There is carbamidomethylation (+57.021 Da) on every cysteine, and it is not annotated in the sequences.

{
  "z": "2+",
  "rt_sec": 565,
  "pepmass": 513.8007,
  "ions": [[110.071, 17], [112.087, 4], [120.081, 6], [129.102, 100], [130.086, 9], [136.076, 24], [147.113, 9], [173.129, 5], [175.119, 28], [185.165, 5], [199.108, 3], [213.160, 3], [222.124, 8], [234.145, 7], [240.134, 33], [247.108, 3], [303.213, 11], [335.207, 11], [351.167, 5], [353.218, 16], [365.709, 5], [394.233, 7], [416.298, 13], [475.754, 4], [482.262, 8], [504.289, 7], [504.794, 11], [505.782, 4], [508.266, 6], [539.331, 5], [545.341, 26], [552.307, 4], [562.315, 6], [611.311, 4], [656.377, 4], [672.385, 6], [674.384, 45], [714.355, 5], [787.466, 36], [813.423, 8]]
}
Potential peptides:
* (-18.01)-EKLEELKR | more likely than not, 70%
Annotation: 175.119: y1 +R, 303.213: y2 +K, 416.298: y3 +L, 545.341: y4 +E, 674.384: y5 +E, 787.466: y6 +L, 394.233: y6(2+), 240.134: b2 +(-18.01)-EK, 353.218: b3 +L, 482.262: b4 +E, 656.377: y5-H2O, 222.124: b2-H2O, 335.207: b3-H2O, 504.794: precursor-H2O(2+), 112.087: immonium R-NH3

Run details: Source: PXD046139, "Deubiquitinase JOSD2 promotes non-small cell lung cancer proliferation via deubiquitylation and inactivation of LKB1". Material from Homo sapiens was analysed. Sample details: material: cell lysate affinity pull-down. For digestion, trypsin was used. Fragment spectra were generated by HCD and measured on Q Exactive Plus.